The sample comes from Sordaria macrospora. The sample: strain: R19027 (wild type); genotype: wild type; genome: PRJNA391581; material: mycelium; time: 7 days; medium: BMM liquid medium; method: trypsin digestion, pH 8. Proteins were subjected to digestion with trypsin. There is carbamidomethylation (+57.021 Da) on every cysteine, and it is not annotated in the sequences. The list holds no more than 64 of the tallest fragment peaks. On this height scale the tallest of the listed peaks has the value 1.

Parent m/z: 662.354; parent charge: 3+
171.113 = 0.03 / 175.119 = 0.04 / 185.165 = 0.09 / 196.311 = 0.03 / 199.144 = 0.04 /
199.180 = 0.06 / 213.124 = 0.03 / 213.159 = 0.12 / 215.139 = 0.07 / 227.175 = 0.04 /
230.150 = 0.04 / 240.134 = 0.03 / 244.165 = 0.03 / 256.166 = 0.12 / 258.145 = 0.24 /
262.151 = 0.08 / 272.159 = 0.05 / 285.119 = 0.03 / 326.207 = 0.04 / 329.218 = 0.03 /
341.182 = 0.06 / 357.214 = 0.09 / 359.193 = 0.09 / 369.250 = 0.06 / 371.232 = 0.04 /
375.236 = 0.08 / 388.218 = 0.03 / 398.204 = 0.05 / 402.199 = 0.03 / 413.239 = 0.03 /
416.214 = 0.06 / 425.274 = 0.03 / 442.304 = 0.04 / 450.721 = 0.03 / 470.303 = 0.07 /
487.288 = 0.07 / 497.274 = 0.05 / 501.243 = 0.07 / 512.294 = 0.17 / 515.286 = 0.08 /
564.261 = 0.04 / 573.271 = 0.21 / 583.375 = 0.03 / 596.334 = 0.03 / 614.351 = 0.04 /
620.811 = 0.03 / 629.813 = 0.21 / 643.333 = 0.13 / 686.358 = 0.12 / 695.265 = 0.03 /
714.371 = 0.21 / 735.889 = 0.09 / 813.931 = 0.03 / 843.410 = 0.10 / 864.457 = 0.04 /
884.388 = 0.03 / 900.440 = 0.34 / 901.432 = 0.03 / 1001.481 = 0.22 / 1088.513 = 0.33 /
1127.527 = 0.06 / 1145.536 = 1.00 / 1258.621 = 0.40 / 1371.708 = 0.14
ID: SGITGVVLLGSTGEAMHLSR
Estimated probability: 99%
Formula: C84H145N25O28S | Calculated mass: 1984.0412 Da | Share of listed intensity explained: 91% | Bond coverage: 17 of 19 | Protein match: Aldolase (SMACR_07611, A0A8S9A0F1) | Location: 49-68 | Taxon: Sordaria macrospora | Measured neutral mass: 1984.040 Da | Residues the ladder does not order: S1-I3
Ions assigned:
| m/z | ion |
|---|---|
| 1145.54 | y11 |
| 1258.62 | y12 |
| 900.44 | y8 |
| 1088.51 | y10 |
| 258.15 | b3 |
| 1001.48 | y9 |
| 714.37 | y6 |
| 629.81 | y12^2+ |
| 573.27 | y11^2+ |
| 512.29 | y4 |
| 1371.71 | y13 |
| 643.33 | y5 |
| 213.16 | int VL |
| 256.17 | int GVV |
| 686.36 | y13^2+ |
| 843.41 | y7 |
| 735.89 | y14^2+ |
| 185.17 | int VL-28 |
| 359.19 | b4 |
| 357.21 | int TGVV |
| 515.29 | b6 |
| 375.24 | y3 |
| 262.15 | y2 |
| 501.24 | y9^2+ |
| 215.14 | int IT |
| 487.29 | a6 |
| 199.18 | int LL-28 |
| 341.18 | b4-18 |
| 369.25 | int GVVL |
| 1127.53 | y11-18 |
| 416.21 | b5 |
| 497.27 | b6-18 |
| 272.16 | int GIT |
| 398.20 | b5-18 |
| 227.18 | int LL |
| 864.46 | y17^2+ |
| 199.14 | int VV |
| 175.12 | y1 |
| 614.35 | b7 |
| 230.15 | a3 |
| 564.26 | y11-18^2+ |
| 596.33 | b7-18 |
| 388.22 | a5 |
| 450.72 | y8^2+ |
| 620.81 | y12-18^2+ |
| 171.11 | int GI |
| 240.13 | b3-18 |
| 813.93 | y16^2+ |